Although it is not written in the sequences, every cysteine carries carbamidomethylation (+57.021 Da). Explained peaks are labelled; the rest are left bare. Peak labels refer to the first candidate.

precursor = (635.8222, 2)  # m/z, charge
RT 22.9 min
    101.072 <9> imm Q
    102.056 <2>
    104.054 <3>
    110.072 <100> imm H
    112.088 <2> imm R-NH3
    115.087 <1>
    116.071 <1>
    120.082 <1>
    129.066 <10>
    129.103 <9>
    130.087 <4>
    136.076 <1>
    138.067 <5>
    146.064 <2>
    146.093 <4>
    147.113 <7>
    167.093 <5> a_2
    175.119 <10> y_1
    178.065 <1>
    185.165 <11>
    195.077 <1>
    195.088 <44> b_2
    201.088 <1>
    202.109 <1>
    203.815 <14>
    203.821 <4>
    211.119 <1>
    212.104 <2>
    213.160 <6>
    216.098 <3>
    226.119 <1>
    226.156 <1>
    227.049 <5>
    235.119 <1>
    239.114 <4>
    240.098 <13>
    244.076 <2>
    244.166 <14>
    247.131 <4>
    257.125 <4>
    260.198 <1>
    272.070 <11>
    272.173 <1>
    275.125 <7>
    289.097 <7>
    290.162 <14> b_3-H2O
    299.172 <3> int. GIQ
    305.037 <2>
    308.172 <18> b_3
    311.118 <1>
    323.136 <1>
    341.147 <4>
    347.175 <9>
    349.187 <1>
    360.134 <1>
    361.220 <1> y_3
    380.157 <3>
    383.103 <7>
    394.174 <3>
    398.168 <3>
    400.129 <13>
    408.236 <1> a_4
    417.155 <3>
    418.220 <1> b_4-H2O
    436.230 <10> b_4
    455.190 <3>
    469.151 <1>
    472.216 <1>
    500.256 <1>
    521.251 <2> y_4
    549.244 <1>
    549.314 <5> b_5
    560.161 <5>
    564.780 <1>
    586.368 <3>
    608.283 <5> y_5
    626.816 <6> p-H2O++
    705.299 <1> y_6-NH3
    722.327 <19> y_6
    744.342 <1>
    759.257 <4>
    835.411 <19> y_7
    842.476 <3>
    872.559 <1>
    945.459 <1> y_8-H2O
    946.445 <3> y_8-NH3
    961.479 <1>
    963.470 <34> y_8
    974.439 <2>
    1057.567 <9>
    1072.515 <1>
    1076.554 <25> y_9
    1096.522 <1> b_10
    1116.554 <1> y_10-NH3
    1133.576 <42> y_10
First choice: HGIQINSCSVR (confidence 0.99)
PTMs: only the fixed ones
Mass error: +4.0 ppm
Share of listed intensity explained: 59%
Source protein: Nuclear autoantigen Sp-100 (SP100, P23497)
Residues: 282-292

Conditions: Species: Homo sapiens. Sample conditions: strain: U2OS; material: cells; method: Q Exactive HF; fraction: F2. Fragmentation = HCD.